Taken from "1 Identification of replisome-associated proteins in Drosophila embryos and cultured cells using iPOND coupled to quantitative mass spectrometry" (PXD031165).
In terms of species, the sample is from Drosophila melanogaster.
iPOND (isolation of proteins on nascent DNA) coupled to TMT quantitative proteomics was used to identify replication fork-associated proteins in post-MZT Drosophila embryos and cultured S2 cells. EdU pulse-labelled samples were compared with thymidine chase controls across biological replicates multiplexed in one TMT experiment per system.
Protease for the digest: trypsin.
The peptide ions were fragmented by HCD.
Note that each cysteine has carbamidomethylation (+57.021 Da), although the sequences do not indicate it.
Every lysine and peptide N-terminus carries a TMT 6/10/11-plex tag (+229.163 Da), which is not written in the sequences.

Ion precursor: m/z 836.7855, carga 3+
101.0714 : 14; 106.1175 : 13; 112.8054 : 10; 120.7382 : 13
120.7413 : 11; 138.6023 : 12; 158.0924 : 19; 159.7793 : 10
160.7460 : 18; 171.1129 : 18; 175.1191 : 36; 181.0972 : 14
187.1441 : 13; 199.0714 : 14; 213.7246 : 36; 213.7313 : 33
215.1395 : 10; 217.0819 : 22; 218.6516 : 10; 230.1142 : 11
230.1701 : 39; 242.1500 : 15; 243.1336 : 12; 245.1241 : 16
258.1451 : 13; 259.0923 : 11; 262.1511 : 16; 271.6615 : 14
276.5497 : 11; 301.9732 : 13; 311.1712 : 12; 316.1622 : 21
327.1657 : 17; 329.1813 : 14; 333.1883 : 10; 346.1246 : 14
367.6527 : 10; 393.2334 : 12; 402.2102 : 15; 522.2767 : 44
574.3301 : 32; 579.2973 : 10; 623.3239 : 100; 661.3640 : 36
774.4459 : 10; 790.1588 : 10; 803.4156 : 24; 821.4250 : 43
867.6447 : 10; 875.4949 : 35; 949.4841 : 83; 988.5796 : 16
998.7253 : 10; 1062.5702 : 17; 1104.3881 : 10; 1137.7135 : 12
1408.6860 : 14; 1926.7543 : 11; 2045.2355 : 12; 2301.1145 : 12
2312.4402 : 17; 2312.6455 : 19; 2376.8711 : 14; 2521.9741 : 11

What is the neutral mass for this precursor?
2507.335 Da, i.e. (m/z − 1.00728) × 3.

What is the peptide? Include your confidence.
1) YETPTQLSEELITLSGLAASR | 0.99

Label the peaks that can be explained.
Imm-Q = 101.0714 | y1-NH3 = 158.0924 | internal GL = 171.1129 | y1 = 175.1191 | internal IT-CO = 187.1441 | internal SE-H2O = 199.0714 | internal IT = 215.1395 | internal SE = 217.0819 | internal TQ = 230.1142 | whole tag = 230.1701 | internal QL = 242.1500 | internal EL = 243.1336 | y2-NH3 = 245.1241 | internal LSG = 258.1451 | internal EE = 259.0923 | y2 = 262.1511 | internal QLS-H2O = 311.1712 | y3-NH3 = 316.1622 | internal PTQ = 327.1657 | internal QLS = 329.1813 | y3 = 333.1883 | internal SEE = 346.1246 | b1 = 393.2334 | b2 = 522.2767 | y6 = 574.3301 | b3 = 623.3239 | y7 = 661.3640 | y8 = 774.4459 | b5-H2O = 803.4156 | b5 = 821.4250 | y9 = 875.4949 | b6 = 949.4841 | y10 = 988.5796 | b7 = 1062.5702